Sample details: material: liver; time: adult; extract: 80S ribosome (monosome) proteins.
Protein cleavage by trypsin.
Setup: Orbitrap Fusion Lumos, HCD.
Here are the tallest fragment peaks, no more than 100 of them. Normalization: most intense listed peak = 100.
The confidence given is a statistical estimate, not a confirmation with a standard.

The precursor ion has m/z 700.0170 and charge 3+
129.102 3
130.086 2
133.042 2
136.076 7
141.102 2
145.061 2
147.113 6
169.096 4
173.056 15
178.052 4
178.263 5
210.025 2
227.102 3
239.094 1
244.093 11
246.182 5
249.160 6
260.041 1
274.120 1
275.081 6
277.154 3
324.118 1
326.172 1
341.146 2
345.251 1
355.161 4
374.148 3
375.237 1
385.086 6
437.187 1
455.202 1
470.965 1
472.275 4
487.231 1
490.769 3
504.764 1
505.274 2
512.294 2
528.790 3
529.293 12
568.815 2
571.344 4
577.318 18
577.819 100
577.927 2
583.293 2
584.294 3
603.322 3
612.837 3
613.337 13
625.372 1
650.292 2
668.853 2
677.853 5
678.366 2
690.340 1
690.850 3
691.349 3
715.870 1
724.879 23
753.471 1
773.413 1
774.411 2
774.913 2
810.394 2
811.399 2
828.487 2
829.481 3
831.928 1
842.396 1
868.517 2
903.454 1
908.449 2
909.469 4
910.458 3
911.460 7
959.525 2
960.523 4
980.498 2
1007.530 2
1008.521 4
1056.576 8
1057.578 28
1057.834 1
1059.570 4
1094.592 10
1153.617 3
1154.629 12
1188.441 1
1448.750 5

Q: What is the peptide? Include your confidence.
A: YLC(+57.02)NVPEQPEDKIHTVR
Probability correct: 0.99

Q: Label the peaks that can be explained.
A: 375.237 y3; 512.294 y4; 625.372 y5; 753.471 y6; 1094.592 y9; 1448.750 y12; 724.879 y12²⁺; 774.411 y13²⁺; 911.460 y15²⁺; 277.154 b2; 437.187 b3; 650.292 b5; 490.769 y8-NH3²⁺; 603.322 y10-NH3²⁺; 715.870 y12-H2O²⁺; 249.160 a2; 133.042 immonium C(cam); 136.076 immonium Y; 774.913 y13²⁺ M+1

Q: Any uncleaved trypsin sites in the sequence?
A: Missed sites: 1, after K12.

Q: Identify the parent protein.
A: Long-chain fatty acid transport protein 5 (Slc27a5, Q4LDG0), residues 387 to 403.